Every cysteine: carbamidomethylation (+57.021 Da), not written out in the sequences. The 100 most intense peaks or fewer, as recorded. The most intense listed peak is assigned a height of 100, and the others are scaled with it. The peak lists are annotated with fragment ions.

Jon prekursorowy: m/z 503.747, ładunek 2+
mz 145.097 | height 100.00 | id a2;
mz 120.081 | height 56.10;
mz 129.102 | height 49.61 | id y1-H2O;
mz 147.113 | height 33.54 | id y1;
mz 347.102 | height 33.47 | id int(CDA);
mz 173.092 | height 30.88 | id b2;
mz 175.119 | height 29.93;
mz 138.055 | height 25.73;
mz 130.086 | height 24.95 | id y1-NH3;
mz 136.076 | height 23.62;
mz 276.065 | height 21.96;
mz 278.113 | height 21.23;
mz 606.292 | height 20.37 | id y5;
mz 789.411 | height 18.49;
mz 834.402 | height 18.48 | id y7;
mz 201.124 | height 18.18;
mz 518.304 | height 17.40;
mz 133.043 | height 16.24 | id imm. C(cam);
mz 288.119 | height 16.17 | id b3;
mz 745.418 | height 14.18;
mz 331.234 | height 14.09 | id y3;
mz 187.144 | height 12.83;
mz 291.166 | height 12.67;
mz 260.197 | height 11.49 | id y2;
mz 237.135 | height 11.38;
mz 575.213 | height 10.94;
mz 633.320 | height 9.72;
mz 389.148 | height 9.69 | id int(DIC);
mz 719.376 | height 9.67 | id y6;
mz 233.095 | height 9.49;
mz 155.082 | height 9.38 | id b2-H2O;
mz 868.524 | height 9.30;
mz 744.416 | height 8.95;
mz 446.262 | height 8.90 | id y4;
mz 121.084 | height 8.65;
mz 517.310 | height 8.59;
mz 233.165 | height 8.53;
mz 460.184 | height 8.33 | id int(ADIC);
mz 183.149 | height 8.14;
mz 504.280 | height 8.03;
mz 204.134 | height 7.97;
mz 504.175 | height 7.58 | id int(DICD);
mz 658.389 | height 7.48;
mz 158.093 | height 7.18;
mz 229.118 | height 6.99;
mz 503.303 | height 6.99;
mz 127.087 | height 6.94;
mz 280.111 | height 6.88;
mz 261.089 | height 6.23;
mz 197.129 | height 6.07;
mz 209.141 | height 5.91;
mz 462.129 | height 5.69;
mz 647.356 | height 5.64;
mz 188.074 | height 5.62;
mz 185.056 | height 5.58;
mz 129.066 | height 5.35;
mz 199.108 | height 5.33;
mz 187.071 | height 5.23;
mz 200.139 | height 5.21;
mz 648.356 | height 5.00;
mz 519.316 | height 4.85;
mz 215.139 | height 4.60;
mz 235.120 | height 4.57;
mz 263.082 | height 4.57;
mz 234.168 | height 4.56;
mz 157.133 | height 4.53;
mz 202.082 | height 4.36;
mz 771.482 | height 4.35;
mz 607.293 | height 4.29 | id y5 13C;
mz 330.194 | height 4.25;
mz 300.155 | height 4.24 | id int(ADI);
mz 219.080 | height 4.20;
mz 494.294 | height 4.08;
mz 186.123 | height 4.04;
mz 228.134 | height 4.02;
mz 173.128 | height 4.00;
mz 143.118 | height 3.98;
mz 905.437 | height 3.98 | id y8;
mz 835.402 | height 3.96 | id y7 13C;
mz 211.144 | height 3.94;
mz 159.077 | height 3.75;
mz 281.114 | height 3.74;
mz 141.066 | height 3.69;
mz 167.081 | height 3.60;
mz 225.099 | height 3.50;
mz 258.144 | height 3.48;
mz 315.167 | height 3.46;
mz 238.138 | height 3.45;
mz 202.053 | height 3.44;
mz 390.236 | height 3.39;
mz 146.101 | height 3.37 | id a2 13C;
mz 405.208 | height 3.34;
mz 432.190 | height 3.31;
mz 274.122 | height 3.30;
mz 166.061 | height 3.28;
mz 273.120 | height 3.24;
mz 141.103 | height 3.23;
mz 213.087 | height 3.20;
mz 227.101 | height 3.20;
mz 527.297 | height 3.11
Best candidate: TADICDALK
How sure: 0.99
PTMs: only the fixed ones
Chemical formula: C41H71N11O16S
Matched intensity: 41%
Bond coverage: 8 of 8
Neutral mass: 1005.479 Da
Order taken from the database: none

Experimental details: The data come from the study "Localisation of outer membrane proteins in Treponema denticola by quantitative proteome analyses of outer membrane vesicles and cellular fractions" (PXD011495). Sample species: Treponema denticola ATCC 35405. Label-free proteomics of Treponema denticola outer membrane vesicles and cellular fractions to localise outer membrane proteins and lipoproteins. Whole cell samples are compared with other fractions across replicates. Cleavage enzyme: trypsin. Instrument = Q Exactive.